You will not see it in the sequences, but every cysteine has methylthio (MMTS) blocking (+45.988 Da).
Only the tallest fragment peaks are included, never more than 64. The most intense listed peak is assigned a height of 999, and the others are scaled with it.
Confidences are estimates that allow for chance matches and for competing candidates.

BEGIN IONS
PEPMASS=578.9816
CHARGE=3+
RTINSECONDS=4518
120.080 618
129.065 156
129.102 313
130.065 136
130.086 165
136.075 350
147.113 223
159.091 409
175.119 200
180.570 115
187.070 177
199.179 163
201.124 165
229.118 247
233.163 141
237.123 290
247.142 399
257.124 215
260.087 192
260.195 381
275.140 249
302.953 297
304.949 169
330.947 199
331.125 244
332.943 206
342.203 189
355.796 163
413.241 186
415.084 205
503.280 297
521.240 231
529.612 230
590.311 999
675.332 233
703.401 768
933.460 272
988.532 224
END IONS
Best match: TYQQLLDAVISDGALK (confidence 99%)
Formula: C77H127N19O26
Monoisotopic mass: 1733.9200 Da
Error: +1.7 ppm
Share of listed intensity explained: 60%
Bonds covered: 8 of 15
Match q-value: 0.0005
Taxon: Diaphorina citri
Observed mass: 1733.923 Da
Matched peaks: 129.065 int. GA, 129.102 y1-H2O, 130.086 y1-NH3, 136.075 immonium Y, 147.113 y1, 187.070 int. DA, 201.124 int. IS, 229.118 int. LD, 237.123 a2, 257.124 int. QQ, 260.087 int. SDG, 260.195 y2, 331.125 int. SDGA, 342.203 int. LLD, 413.241 int. LLDA, 503.280 y5, 521.240 b4, 590.311 y6, 703.401 y7, 933.460 b8, 988.532 y10

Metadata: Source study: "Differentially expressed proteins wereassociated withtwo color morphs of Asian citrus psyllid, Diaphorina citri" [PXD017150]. The origin of the sample is Diaphorina citri. Proteolytic enzyme: trypsin. Acquired on Q Exactive.